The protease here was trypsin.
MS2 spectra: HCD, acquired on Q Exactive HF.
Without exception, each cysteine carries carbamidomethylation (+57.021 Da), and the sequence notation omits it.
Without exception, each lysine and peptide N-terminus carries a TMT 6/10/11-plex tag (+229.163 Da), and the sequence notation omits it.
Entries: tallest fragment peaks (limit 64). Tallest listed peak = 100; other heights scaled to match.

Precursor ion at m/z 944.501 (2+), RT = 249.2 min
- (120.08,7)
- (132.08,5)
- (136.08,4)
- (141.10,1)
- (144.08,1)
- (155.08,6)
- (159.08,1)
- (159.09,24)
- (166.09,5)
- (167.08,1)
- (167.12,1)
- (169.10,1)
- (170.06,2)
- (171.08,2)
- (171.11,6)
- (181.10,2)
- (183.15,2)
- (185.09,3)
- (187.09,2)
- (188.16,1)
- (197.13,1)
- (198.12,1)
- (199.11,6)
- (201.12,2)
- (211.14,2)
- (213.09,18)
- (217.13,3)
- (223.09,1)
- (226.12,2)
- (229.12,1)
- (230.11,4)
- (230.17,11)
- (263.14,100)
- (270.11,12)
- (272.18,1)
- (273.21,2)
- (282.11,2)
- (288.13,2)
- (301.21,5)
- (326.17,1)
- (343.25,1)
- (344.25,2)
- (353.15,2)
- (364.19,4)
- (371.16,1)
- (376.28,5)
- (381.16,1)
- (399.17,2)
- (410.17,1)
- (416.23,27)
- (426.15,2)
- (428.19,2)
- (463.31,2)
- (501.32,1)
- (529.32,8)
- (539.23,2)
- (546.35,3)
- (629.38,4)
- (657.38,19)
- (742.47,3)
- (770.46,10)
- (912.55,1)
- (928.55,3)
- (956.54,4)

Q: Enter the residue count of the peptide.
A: It has 14 residues.

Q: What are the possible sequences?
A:
  ADIQLWIGPDWTPF, confident, 99%

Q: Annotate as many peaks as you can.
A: y2 263.14, b2 416.23, Imm-W 159.09, b4 657.38, int. PD 213.09, int. GPD 270.11, intact tag 230.17, b5 770.46, b3 529.32, Imm-F 120.08, int. GP 155.08, int. IG 171.11, int. TP 199.11, b1 301.21, y1 166.09, b6 956.54, y3 364.19, a4 629.38, int. PD-CO 185.09, a6 928.55, a5 742.47, a1 273.21, int. PDW 399.17, int. WT 288.13, int. DI-CO 201.12, int. TP-H2O 181.10, int. DI 229.12, a3 501.32

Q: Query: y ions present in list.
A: y1, y2 and y3.

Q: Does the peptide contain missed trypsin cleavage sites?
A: The peptide contains none.